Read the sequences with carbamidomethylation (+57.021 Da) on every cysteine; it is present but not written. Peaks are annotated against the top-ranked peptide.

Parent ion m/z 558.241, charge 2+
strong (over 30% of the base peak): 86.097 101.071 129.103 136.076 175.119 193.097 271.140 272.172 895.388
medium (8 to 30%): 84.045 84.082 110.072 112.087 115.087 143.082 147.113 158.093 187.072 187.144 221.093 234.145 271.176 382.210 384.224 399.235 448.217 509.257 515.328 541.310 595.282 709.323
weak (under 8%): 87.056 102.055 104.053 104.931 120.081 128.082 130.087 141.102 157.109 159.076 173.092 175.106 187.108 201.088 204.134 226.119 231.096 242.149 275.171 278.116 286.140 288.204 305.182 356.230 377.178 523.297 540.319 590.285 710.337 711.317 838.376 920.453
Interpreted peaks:
mz,ion
175.12,y1 +R
377.18,y3 +SD
448.22,y4 +A
595.28,y5 +F
709.32,y6 +N
838.38,y7 +E
895.39,y8 +G
221.09,b2 +GY
278.12,b3 +G
157.11,y1-H2O
158.09,y1-NH3
193.10,a2
84.05,E-H2O immonium
87.06,N immonium
102.06,E immonium
112.09,R-NH3 immonium
120.08,F immonium
136.08,Y immonium
Best match: GYGENFASDR
Assignment confidence: near certain
PTMs: none
Formula: C47H66N14O18
Monoisotopic mass: 1114.4680 Da
Matched intensity: 39%
Protein: ETC complex I subunit conserved region (Pden_1309, A1B1M0)
Taxon: Paracoccus denitrificans
Measured neutral mass: 1114.467 Da

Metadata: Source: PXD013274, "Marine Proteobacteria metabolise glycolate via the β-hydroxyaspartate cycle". The sample analysed here came from Paracoccus denitrificans PD1222. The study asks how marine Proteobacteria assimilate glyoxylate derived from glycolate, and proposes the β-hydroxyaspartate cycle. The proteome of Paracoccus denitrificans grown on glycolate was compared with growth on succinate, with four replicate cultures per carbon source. Experimental condition: strain: PD1222; material: cells; time: mid-exponential phase; extract: SDS lysate, tryptic peptides (SP3). The protease here was trypsin. Recorded on Q Exactive.